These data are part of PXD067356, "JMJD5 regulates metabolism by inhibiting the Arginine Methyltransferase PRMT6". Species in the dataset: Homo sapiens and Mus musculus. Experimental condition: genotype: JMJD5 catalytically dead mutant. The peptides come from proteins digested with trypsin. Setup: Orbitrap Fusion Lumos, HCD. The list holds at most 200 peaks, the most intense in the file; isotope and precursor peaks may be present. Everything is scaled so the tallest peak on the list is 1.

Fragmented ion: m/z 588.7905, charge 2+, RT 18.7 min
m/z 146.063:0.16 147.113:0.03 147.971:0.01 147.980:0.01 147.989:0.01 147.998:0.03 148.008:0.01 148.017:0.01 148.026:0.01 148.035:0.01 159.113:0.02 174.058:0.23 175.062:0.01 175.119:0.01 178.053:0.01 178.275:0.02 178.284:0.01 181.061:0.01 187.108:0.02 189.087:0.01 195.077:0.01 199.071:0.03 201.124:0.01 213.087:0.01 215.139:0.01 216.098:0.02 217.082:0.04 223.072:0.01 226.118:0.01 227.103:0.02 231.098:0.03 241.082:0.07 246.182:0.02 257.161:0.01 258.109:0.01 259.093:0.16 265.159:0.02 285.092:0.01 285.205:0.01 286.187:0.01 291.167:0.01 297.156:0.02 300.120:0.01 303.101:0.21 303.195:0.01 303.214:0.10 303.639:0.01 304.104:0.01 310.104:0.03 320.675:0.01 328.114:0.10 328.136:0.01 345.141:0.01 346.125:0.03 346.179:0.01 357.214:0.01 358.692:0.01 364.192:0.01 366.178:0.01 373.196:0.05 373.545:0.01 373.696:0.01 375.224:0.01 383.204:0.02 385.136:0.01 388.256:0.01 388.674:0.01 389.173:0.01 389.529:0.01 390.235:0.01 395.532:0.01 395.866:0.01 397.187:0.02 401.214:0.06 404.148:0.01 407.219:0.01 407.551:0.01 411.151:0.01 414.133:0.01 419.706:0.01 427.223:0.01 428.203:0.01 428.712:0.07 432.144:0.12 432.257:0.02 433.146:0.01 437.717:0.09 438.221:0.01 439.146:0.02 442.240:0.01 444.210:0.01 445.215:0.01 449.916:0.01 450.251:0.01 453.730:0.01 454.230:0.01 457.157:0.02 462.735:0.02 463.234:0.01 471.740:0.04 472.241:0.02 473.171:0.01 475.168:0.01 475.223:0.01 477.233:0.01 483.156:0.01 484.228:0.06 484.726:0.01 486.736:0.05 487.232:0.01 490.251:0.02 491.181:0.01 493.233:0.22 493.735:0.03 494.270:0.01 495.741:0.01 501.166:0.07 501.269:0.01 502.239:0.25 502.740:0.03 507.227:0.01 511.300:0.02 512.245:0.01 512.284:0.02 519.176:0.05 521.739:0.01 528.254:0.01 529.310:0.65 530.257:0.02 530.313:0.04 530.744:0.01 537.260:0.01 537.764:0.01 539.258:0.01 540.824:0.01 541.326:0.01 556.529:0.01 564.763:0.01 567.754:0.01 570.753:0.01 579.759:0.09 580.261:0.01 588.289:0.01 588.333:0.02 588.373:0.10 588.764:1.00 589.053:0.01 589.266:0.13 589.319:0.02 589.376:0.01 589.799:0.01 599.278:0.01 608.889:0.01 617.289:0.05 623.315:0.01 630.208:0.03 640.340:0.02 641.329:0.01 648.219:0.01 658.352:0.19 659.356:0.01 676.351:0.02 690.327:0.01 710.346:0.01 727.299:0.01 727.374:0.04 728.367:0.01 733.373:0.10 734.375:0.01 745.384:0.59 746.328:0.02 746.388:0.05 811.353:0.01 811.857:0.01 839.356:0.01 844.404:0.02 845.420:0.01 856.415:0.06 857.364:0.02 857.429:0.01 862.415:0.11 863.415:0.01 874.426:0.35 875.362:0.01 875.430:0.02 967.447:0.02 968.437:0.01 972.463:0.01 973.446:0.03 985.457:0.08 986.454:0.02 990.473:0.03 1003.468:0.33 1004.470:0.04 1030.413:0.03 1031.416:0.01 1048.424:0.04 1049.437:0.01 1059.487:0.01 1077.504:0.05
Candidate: VSQEGSVDEVK, 90%
Mods: none
Chemical formula: C48H81N13O21
Theoretical neutral mass: 1175.5670 Da
Precursor error: -0.5 ppm
Order not shown by the fragments: S6-V7
Interpreted peaks: y_1 at 147.113 | y_2 at 246.182 | y_3 at 375.224 | y_4 at 490.251 | y_6 at 676.351 | y_7 at 733.373 | y_8 at 862.415 | y_9 at 990.473 | y_9(2+) at 495.741 | y_10 at 1077.504 | y_10(2+) at 539.258 | b_2 at 187.108 | b_4 at 444.210 | y_3-18 at 357.214 | y_4-18 at 472.241 | y_8-18 at 844.404 | y_9-18 at 972.463 | y_9-17 at 973.446 | y_9-18(2+) at 486.736 | y_10-18 at 1059.487 | y_10-18(2+) at 530.257 | y_10-17(2+) at 530.744 | b_3-18 at 297.156 | a_2 at 159.113 | b_4 iso1 at 445.215 | y_9-18(2+) iso1 at 487.232 | y_7 iso1 at 734.375 | y_8 iso1 at 863.415